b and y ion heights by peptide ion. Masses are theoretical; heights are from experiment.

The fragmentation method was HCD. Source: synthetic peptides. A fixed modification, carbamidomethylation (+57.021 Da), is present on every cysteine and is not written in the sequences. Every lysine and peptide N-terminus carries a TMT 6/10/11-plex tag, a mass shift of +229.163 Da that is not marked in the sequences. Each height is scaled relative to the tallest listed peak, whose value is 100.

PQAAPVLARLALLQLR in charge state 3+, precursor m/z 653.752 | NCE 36
{175.119, 86} [y1]
{288.203, 7} [y2]
{416.262, 7} [y3]
{455.282, 14} [b2]
{526.319, 36} [b3]
{527.348, 7} [y9++]
{529.346, 14} [y4]
{567.353, 36} [b9++]
{597.356, 86} [b4]
{642.430, 21} [y5]
{659.414, 21} [b11++]
{681.951, 21} [y12++]
{713.467, 43} [y6]
{715.956, 57} [b12++]
{717.469, 21} [y13++]
{752.988, 29} [y14++]
{772.498, 64} [b13++]
{793.477, 71} [b6]
{817.017, 21} [y15++]
{826.551, 57} [y7]
{836.527, 100} [b14++]
{893.069, 57} [b15++]
{906.561, 14} [b7]
{977.598, 7} [b8]

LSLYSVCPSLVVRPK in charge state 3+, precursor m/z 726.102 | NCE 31
{237.168, 2} [y2++]
{315.218, 4} [y3++]
{343.254, 78} [b1]
{364.753, 4} [y4++]
{376.276, 15} [y1]
{414.287, 6} [y5++]
{430.286, 35} [b2]
{470.829, 6} [y6++]
{473.328, 78} [y2]
{543.370, 44} [b3]
{562.871, 60} [y8++]
{629.430, 8} [y3]
{642.887, 57} [y9++]
{692.421, 25} [y10++]
{706.434, 40} [b4]
{728.498, 10} [y4]
{735.937, 50} [y11++]
{793.466, 42} [b5]
{817.469, 70} [y12++]
{827.566, 13} [y5]
{852.489, 30} [b13++]
{874.010, 31} [y13++]
{892.534, 49} [b6]
{917.527, 100} [y14++]
{940.651, 5} [y6]
{1052.565, 41} [b7]
{1124.735, 61} [y8]
{1236.650, 6} [b9]
{1284.766, 24} [y9]
{1349.734, 3} [b10]
{1448.802, 3} [b11]
{1470.866, 8} [y11]

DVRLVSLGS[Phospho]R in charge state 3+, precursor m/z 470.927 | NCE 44
{175.119, 18} [y1]
{300.687, 32} [b3++]
{345.197, 100} [b1]
{357.229, 5} [b4++]
{406.763, 5} [b5++]
{444.266, 27} [b2]
{450.279, 15} [b6++]
{484.258, 6} [y8++]
{506.821, 3} [b7++]
{535.332, 3} [b8++]
{812.519, 5} [b5]

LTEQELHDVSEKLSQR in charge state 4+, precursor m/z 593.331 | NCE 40
{175.119, 26} [y1]
{252.150, 1} [y4++]
{303.178, 3} [y2]
{343.254, 23} [b1]
{390.210, 7} [y3]
{430.779, 11} [y5++]
{444.302, 26} [b2]
{476.598, 28} [y10+++]
{495.301, 5} [y6++]
{503.294, 7} [y4]
{514.293, 2} [y11+++]
{538.817, 29} [y7++]
{540.798, 5} [b7++]
{573.345, 64} [b3]
{588.351, 78} [y8++]
{598.311, 17} [b8++]
{623.344, 4} [b12+++]
{645.864, 100} [y9++]
{647.846, 2} [b9++]
{676.690, 1} [y15+++]
{691.362, 1} [b10++]
{701.403, 61} [b4]
{714.394, 54} [y10++]
{770.936, 10} [y11++]
{830.446, 93} [b5]
{835.457, 5} [y12++]
{860.552, 3} [y5]
{943.530, 26} [b6]
{1014.532, 2} [y15++]
{1076.626, 5} [y7]
{1175.695, 4} [y8]
{1290.721, 4} [y9]

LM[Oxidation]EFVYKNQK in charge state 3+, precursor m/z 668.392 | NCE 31
{343.254, 67} [b1]
{376.276, 33} [y1]
{569.853, 67} [y5++]
{618.377, 100} [y3]
{692.921, 67} [y7++]
{757.443, 33} [y8++]
{830.960, 33} [y9++]